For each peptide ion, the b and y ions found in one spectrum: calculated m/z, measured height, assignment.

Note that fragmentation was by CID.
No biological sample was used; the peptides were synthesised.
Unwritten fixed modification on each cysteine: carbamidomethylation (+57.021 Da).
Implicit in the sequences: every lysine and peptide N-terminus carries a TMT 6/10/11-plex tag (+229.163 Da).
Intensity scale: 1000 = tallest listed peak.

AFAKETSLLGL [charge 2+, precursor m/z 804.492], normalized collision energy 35
- 301.207 , 40 <b1>
- 302.207 , 10 <y3>
- 448.276 , 40 <b2>
- 502.324 , 20 <y5>
- 503.310 , 130 <b5^2>
- 519.313 , 30 <b3>
- 553.834 , 130 <b6^2>
- 597.350 , 460 <b7^2>
- 653.892 , 800 <b8^2>
- 654.392 , 450 <y10^2>
- 710.434 , 1000 <b9^2>
- 738.945 , 580 <b10^2>
- 876.571 , 20 <b4>
- 1005.613 , 30 <b5>
- 1089.672 , 40 <y8>
- 1106.661 , 20 <b6>
- 1160.709 , 50 <y9>
- 1193.693 , 30 <b7>
- 1306.777 , 20 <b8>
- 1307.777 , 60 <y10>

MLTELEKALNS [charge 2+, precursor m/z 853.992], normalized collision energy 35
- 333.177 , 60 <y3>
- 361.211 , 150 <b1>
- 381.240 , 20 <y5^2>
- 474.295 , 150 <b2>
- 575.342 , 90 <b3>
- 617.348 , 40 <y9^2>
- 652.388 , 470 <b7^2>
- 673.890 , 90 <y10^2>
- 687.907 , 940 <b8^2>
- 704.385 , 230 <b4>
- 744.449 , 1000 <b9^2>
- 761.472 , 230 <y5>
- 801.470 , 710 <b10^2>
- 817.469 , 200 <b5>
- 890.514 , 140 <y6>
- 946.512 , 220 <b6>
- 1003.599 , 180 <y7>
- 1132.641 , 90 <y8>
- 1233.689 , 180 <y9>
- 1303.770 , 20 <b7>
- 1346.773 , 190 <y10>
- 1374.807 , 20 <b8>
- 1487.891 , 20 <b9>

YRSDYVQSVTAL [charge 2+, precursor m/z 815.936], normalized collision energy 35
- 304.187 , 10 <y3>
- 507.266 , 50 <b6^2>
- 549.335 , 20 <b2>
- 571.296 , 230 <b7^2>
- 614.812 , 540 <b8^2>
- 618.346 , 10 <y6>
- 636.367 , 20 <b3>
- 664.346 , 590 <b9^2>
- 714.870 , 1000 <b10^2>
- 717.414 , 20 <y7>
- 750.388 , 780 <b11^2>
- 751.394 , 470 <b4>
- 880.477 , 10 <y8>
- 914.457 , 50 <b5>
- 1013.525 , 120 <b6>
- 1141.584 , 120 <b7>
- 1228.616 , 40 <b8>
- 1327.684 , 110 <b9>
- 1428.732 , 10 <b10>

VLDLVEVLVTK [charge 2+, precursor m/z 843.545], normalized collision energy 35
- 329.239 , 140 <b1>
- 376.276 , 290 <y1>
- 442.323 , 130 <b2>
- 459.297 , 20 <y6^2>
- 477.323 , 430 <y2>
- 557.350 , 1000 <b3>
- 576.392 , 580 <y3>
- 670.434 , 320 <b4>
- 689.476 , 480 <y4>
- 769.502 , 430 <b5>
- 788.544 , 370 <y5>
- 898.545 , 400 <b6>
- 917.587 , 410 <y6>
- 997.613 , 430 <b7>
- 1016.655 , 210 <y7>
- 1110.697 , 510 <b8>
- 1129.739 , 640 <y8>
- 1209.766 , 230 <b9>
- 1244.766 , 140 <y9>
- 1310.813 , 80 <b10>
- 1357.850 , 190 <y10>

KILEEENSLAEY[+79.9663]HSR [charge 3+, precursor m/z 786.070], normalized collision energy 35
- 262.151 , 40 <y2>
- 294.218 , 80 <b1^2>
- 350.760 , 190 <b2^2>
- 386.145 , 50 <y5^2>
- 399.210 , 90 <y3>
- 407.302 , 300 <b3^2>
- 421.663 , 50 <y6^2>
- 471.823 , 350 <b4^2>
- 478.205 , 50 <y7^2>
- 521.721 , 30 <y8^2>
- 536.344 , 460 <b5^2>
- 578.743 , 40 <y9^2>
- 587.428 , 240 <b1>
- 600.866 , 280 <b6^2>
- 642.240 , 340 <y4>
- 643.264 , 110 <y10^2>
- 657.887 , 390 <b7^2>
- 700.512 , 180 <b2>
- 701.403 , 1000 <b8^2>
- 707.785 , 120 <y11^2>
- 757.945 , 720 <b9^2>
- 771.282 , 360 <y5>
- 772.307 , 200 <y12^2>
- 793.464 , 90 <b10^2>
- 813.596 , 50 <b3>
- 828.849 , 90 <y13^2>
- 842.319 , 660 <y6>
- 857.985 , 220 <b11^2>
- 885.391 , 30 <y14^2>
- 942.639 , 110 <b4>
- 955.403 , 190 <y7>
- 979.500 , 160 <b12^2>
- 1042.435 , 270 <y8>
- 1048.029 , 90 <b13^2>
- 1071.681 , 110 <b5>
- 1091.545 , 180 <b14^2>
- 1156.478 , 140 <y9>
- 1200.724 , 60 <b6>
- 1285.521 , 40 <y10>
- 1314.767 , 20 <b7>
- 1414.563 , 120 <y11>
- 1514.883 , 20 <b9>
- 1656.690 , 20 <y13>

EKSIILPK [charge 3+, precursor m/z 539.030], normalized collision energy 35
- 237.168 , 40 <y2^2>
- 358.739 , 60 <b2^2>
- 359.213 , 50 <b1>
- 376.276 , 170 <y1>
- 402.255 , 240 <b3^2>
- 450.310 , 10 <y6^2>
- 458.797 , 620 <b4^2>
- 473.328 , 1000 <y2>
- 515.339 , 710 <b5^2>
- 571.881 , 900 <b6^2>
- 586.413 , 170 <y3>
- 620.407 , 30 <b7^2>
- 628.939 , 120 <y7^2>
- 699.497 , 230 <y4>
- 812.581 , 20 <y5>
- 899.613 , 30 <y6>
- 916.587 , 20 <b4>
- 1029.671 , 40 <b5>
- 1142.755 , 80 <b6>

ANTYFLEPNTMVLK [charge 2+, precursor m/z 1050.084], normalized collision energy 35
- 301.207 , 20 <b1>
- 376.276 , 140 <y1>
- 415.250 , 70 <b2>
- 489.360 , 180 <y2>
- 516.298 , 130 <b3>
- 588.428 , 90 <y3>
- 679.361 , 300 <b4>
- 719.469 , 60 <y4>
- 820.516 , 70 <y5>
- 826.430 , 500 <b5>
- 934.559 , 40 <y6>
- 939.514 , 460 <b6>
- 1031.612 , 1000 <y7>
- 1068.556 , 800 <b7>
- 1160.655 , 280 <y8>
- 1165.609 , 10 <b8>
- 1273.739 , 240 <y9>
- 1279.652 , 30 <b9>
- 1380.700 , 30 <b10>
- 1420.807 , 220 <y10>
- 1511.740 , 50 <b11>
- 1583.870 , 80 <y11>
- 1610.809 , 80 <b12>
- 1684.918 , 30 <y12>
- 1723.893 , 70 <b13>
- 1798.961 , 40 <y13>

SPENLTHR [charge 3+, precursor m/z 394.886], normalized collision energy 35
- 156.593 , 20 <y2^2>
- 175.119 , 110 <y1>
- 263.658 , 130 <y4^2>
- 312.178 , 410 <y2>
- 317.202 , 260 <b1>
- 320.680 , 330 <y5^2>
- 385.201 , 130 <y6^2>
- 413.226 , 1000 <y3>
- 414.255 , 250 <b2>
- 433.728 , 10 <y7^2>
- 504.769 , 50 <b7^2>
- 526.310 , 180 <y4>
- 543.298 , 360 <b3>
- 640.353 , 150 <y5>
- 657.341 , 530 <b4>
- 770.425 , 50 <b5>
- 871.472 , 10 <b6>

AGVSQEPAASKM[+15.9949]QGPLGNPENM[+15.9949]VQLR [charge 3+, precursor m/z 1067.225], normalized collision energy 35
- 742.927 , 125 <b11^2>
- 801.430 , 375 <b6>
- 880.474 , 125 <b13^2>
- 1002.504 , 250 <y8>
- 1014.053 , 250 <b16^2>
- 1040.557 , 1000 <b9>
- 1099.586 , 250 <b18^2>
- 1200.122 , 375 <y20^2>
- 1212.633 , 125 <b20^2>
- 1372.189 , 125 <y23^2>

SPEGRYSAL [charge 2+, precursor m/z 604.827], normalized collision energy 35
- 203.139 , 30 <y2>
- 290.171 , 30 <y3>
- 317.202 , 460 <b1>
- 378.714 , 280 <b5^2>
- 414.255 , 30 <b2>
- 446.730 , 50 <y8^2>
- 453.234 , 20 <y4>
- 460.245 , 60 <b6^2>
- 503.761 , 200 <b7^2>
- 539.280 , 390 <b8^2>
- 543.298 , 750 <b3>
- 666.357 , 770 <y6>
- 756.420 , 20 <b5>
- 795.400 , 10 <y7>
- 892.452 , 1000 <y8>

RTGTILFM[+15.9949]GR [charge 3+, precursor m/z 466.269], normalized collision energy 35
- 436.282 , 1000 <b6^2>
- 509.816 , 1000 <b7^2>
- 526.244 , 1000 <y4>
- 583.334 , 1000 <b8^2>
- 611.844 , 1000 <b9^2>

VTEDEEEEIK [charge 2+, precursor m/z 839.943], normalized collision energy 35
- 329.239 , 190 <b1>
- 376.276 , 620 <y1>
- 430.286 , 100 <b2>
- 489.360 , 310 <y2>
- 503.269 , 20 <y6^2>
- 559.329 , 220 <b3>
- 618.402 , 280 <y3>
- 625.303 , 30 <y8^2>
- 674.356 , 1000 <b4>
- 675.827 , 210 <y9^2>
- 747.445 , 430 <y4>
- 803.398 , 390 <b5>
- 876.488 , 210 <y5>
- 932.441 , 300 <b6>
- 1005.530 , 750 <y6>
- 1061.484 , 280 <b7>
- 1120.557 , 280 <y7>
- 1190.526 , 470 <b8>
- 1249.600 , 110 <y8>
- 1303.610 , 380 <b9>
- 1350.647 , 510 <y9>

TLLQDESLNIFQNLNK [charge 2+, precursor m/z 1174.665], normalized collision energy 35
- 331.218 , 30 <b1>
- 376.276 , 90 <y1>
- 444.302 , 210 <b2>
- 490.319 , 190 <y2>
- 557.386 , 270 <b3>
- 603.403 , 140 <y3>
- 685.445 , 250 <b4>
- 717.446 , 250 <y4>
- 800.472 , 1000 <b5>
- 845.504 , 200 <y5>
- 929.514 , 350 <b6>
- 992.573 , 780 <y6>
- 1016.546 , 280 <b7>
- 1105.657 , 250 <y7>
- 1129.630 , 220 <b8>
- 1219.700 , 430 <y8>
- 1243.673 , 430 <b9>
- 1332.784 , 160 <y9>
- 1356.757 , 400 <b10>
- 1419.816 , 350 <y10>
- 1503.826 , 180 <b11>
- 1548.858 , 530 <y11>
- 1631.884 , 120 <b12>
- 1663.885 , 190 <y12>
- 1745.927 , 80 <b13>
- 1791.944 , 110 <y13>
- 1859.011 , 80 <b14>
- 1905.028 , 100 <y14>
- 1973.054 , 80 <b15>

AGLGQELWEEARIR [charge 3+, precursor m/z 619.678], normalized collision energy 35
- 175.119 , 10 <y1>
- 258.174 , 160 <y4^2>
- 288.203 , 50 <y2>
- 301.207 , 30 <b1>
- 322.696 , 90 <y5^2>
- 358.229 , 30 <b2>
- 387.217 , 20 <y6^2>
- 444.304 , 20 <y3>
- 471.313 , 150 <b3>
- 480.257 , 90 <y7^2>
- 515.341 , 50 <y4>
- 528.334 , 110 <b4>
- 536.799 , 280 <y8^2>
- 601.320 , 70 <y9^2>
- 644.384 , 50 <y5>
- 656.393 , 150 <b5>
- 665.349 , 10 <y10^2>
- 693.860 , 60 <y11^2>
- 750.402 , 20 <y12^2>
- 773.426 , 70 <y6>
- 778.913 , 160 <y13^2>
- 785.435 , 1000 <b6>
- 841.957 , 350 <b13^2>
- 898.520 , 260 <b7>
- 959.506 , 60 <y7>
- 1072.590 , 10 <y8>
- 1084.599 , 30 <b8>
- 1213.641 , 40 <b9>
- 1342.684 , 50 <b10>